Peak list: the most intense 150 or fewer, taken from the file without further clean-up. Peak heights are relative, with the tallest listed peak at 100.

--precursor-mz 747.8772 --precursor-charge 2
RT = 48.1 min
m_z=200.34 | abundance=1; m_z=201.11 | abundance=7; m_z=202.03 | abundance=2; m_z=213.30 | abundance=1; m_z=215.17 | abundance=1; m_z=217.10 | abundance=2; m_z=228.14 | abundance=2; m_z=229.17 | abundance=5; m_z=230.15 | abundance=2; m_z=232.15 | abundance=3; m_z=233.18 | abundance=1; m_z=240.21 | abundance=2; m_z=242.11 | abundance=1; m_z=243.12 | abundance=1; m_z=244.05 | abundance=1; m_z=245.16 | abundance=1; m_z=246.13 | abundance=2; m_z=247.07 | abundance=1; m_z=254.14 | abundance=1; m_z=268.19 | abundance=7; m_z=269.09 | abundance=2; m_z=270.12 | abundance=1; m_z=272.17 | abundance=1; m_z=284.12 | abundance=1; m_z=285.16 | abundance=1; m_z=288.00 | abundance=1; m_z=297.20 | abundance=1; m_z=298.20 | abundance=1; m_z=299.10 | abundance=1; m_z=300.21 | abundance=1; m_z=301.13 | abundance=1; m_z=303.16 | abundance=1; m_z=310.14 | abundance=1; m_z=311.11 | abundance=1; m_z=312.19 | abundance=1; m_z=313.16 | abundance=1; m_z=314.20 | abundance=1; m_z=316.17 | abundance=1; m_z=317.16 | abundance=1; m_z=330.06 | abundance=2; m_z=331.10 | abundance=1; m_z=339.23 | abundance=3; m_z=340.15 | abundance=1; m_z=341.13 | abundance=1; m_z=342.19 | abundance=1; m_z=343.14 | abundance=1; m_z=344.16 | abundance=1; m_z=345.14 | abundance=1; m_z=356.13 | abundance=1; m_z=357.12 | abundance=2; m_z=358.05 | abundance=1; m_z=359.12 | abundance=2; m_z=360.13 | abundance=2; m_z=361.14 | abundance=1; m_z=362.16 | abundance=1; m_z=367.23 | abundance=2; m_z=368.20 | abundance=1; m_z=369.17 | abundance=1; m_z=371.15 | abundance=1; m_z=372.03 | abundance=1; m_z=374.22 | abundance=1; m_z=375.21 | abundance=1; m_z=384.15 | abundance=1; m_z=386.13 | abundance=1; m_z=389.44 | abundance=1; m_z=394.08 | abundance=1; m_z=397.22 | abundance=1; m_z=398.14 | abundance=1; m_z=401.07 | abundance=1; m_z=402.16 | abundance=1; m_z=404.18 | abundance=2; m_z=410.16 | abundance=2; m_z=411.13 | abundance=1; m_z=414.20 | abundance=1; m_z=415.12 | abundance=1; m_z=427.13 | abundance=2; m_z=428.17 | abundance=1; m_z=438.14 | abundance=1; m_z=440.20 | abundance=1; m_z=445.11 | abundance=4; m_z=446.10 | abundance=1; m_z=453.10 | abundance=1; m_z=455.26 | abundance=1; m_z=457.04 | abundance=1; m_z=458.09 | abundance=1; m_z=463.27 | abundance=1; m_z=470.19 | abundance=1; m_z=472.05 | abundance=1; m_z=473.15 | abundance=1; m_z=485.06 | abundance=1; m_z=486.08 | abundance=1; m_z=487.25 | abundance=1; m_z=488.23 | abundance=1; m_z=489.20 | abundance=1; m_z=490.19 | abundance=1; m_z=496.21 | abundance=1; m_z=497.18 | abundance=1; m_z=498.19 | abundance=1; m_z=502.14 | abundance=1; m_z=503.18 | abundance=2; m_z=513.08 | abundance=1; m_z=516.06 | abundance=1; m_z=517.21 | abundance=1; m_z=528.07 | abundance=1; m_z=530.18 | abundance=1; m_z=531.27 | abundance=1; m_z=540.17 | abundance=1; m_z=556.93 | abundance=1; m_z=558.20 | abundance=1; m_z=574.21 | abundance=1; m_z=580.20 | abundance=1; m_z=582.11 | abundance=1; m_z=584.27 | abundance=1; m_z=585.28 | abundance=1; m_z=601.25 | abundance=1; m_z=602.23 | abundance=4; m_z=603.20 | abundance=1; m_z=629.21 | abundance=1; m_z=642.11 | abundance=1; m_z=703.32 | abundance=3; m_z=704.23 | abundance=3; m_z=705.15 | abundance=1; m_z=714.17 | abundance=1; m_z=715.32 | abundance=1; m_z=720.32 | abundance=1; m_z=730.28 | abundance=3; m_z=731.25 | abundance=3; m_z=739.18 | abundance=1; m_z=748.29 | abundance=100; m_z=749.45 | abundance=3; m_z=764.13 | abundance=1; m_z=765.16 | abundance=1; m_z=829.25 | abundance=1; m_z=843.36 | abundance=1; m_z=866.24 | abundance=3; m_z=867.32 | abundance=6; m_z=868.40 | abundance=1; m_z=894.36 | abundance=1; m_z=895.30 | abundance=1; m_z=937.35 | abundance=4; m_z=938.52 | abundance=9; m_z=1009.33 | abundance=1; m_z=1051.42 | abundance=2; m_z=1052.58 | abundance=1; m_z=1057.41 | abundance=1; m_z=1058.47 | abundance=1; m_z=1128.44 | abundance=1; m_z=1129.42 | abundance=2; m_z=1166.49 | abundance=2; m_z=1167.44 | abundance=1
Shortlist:
- DLTDIAYTLQEGR | 99%
Modifications: none; Error: +2.4 ppm; Matched intensity: 15%; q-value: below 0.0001; Order taken from the database: D1-L2, G12-R13
Assignments: y2 at 232.15; y3 at 361.14; y4 at 489.20; y5 at 602.23; y6 at 703.32; y7 at 866.24; y8 at 937.35; b2 at 229.17; b3 at 330.06; b4 at 445.11; b5 at 558.20; b6 at 629.21; y5-H2O at 584.27; b4-H2O at 427.13; b5-H2O at 540.17; a2 at 201.11; a5 at 530.18; y5 isotope at 603.20

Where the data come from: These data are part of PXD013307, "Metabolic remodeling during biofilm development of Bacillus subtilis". Sample organism: Bacillus subtilis subsp. subtilis NCIB 3610 = ATCC 6051 = DSM 10. Sample details: strain: NCIB 3610; material: pellicle biofilm cells; time: 32 h. Digestion protease: trypsin. Fragmentation = HCD. MS2 resolution: low (0.5 m/z tolerance).